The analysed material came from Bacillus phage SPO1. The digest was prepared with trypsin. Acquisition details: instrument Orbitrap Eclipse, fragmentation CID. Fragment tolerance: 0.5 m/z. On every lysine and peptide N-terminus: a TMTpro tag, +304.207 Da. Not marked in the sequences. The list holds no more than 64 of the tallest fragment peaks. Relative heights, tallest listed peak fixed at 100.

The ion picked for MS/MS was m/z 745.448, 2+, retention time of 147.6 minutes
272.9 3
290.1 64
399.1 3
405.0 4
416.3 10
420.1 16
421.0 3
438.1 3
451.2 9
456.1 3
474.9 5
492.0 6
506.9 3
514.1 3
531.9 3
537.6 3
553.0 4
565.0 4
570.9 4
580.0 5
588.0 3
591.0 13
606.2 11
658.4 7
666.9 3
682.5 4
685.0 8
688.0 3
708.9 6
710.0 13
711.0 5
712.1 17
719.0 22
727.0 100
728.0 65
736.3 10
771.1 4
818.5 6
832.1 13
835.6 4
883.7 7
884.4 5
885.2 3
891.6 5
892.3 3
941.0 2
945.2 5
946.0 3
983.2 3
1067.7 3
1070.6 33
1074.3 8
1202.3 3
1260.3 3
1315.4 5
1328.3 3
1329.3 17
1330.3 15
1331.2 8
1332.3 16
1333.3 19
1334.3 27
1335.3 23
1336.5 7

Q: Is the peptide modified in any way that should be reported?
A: None to report.

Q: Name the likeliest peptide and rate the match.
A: DSVILLEQIR [99%]

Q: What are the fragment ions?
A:
416.3 y3 +QIR
884.4 y7
1070.6 y9 +SV
420.1 b1 +D
506.9 b2 +S
606.2 b3 +V
719.0 b4 +I
832.1 b5 +L
1074.3 b7 +LE
399.1 y3-NH3
588.0 b3-H2O
736.3 prec-H2O++
421.0 b1 M+1
885.2 y7 M+1